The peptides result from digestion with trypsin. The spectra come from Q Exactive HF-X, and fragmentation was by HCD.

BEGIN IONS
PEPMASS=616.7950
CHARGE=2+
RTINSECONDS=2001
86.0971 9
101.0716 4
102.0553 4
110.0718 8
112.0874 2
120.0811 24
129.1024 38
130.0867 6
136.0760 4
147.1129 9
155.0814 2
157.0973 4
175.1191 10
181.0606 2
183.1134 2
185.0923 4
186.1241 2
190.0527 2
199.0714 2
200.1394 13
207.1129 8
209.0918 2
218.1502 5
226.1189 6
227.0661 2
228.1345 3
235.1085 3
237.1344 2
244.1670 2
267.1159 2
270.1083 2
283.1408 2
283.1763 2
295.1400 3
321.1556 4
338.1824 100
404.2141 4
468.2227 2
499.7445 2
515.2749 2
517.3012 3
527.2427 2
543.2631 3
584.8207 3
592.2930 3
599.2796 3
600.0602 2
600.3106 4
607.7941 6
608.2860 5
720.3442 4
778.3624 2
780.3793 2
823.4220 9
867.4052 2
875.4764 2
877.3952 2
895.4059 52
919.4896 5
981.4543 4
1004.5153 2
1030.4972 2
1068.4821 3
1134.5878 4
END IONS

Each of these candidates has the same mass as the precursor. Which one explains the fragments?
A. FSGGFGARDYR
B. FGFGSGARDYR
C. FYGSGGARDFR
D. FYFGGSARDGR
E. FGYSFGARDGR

Answer: A
b and y ions matched: 7 for A, 5 for B, 2 for C, 2 for D and 2 for E.

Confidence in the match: very strong, 98%
Annotation: 112.0874 imm. R-NH3; 120.0811 imm. F; 136.0760 imm. Y; 175.1191 y(1); 207.1129 a(2); 235.1085 b(2); 321.1556 y(2)-NH3; 338.1824 y(2); 499.7445 y(9)²⁺; 543.2631 y(10)²⁺; 607.7941 precursor-H2O²⁺; 608.2860 precursor-NH3²⁺; 720.3442 y(6)-NH3; 780.3793 b(8); 867.4052 y(7)-NH3; 877.3952 b(9)-H2O; 895.4059 b(9); 981.4543 y(9)-NH3; 1068.4821 y(10)-NH3